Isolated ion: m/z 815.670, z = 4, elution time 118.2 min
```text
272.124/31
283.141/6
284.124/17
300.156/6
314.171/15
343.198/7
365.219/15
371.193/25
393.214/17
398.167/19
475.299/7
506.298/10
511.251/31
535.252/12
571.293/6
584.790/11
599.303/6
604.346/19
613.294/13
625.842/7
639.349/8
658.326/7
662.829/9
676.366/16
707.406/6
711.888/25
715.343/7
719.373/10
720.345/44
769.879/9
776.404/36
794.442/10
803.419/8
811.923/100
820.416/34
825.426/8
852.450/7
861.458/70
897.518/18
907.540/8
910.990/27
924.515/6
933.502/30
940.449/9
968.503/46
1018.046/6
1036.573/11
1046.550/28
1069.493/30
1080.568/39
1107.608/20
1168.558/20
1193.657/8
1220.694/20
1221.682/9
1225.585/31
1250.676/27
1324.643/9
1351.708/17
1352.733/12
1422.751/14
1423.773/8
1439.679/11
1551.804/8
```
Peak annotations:
- y4, 475.299
- y5 +E, 604.346
- y6 +D, 719.373
- y7 +T, 820.416
- y8 +L, 933.502
- y9 +F, 1080.568
- y10 +L, 1193.657
- y11 +G, 1250.676
- y11 2+, 625.842
- y12 2+ +T, 676.366
- y13 +A, 1422.751
- y13 2+, 711.888
- y14 +E, 1551.804
- y14 2+, 776.404
- y15 2+ +A, 811.923
- y16 2+ +V, 861.458
- y17 2+ +V, 910.990
- y18 2+ +D, 968.503
- y19 2+ +V, 1018.046
- y20 2+ +G, 1046.550
- b3 +DPA, 284.124
- b4 +N, 398.167
- b5 +L, 511.251
- b6 +K, 639.349
- b7 +W, 825.426
- b8 +D, 940.449
- b9 +E, 1069.493
- b9 2+, 535.252
- b10 +V, 1168.558
- b10 2+, 584.790
- b11 +G, 1225.585
- b11 2+, 613.294
- b12 +V, 1324.643
- b12 2+, 662.829
- b13 +D, 1439.679
- b13 2+, 720.345
- b14 2+ +V, 769.879
- y16-H2O 2+, 852.450
- int(GVD), 272.124
- int(PAN), 283.141
- int(VAE), 300.156
- int(VDV), 314.171
- int(ATGL), 343.198
- int(VGVD), 371.193
Possible identities:
  DPANLKWDEVGVDVVAEATGLFLTDETARK, probability 98%
Mods: none
Elemental formula: C144H227N37O49
Share of listed intensity explained: 81%
Bonds covered: 24 of 29
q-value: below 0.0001
Neutral mass: 3258.651 Da
Order not shown by the fragments: D1-A3, T27-K30
Further peaks fit a co-eluting peptide: EPAILAEISGIVSFGK, charge 2, m/z 815.96; its peaks: y7 707.406, y8 794.442, y10 1036.573, y11 1107.608, y12 1220.694

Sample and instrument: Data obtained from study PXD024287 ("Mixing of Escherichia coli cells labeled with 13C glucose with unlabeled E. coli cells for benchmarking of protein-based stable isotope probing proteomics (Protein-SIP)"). The material is from Escherichia coli. Recorded for this sample: strain: K-12; material: cell pellet; medium: M9 minimal medium with glucose. Protein cleavage by trypsin. Data were collected with HCD fragmentation on Q Exactive Plus.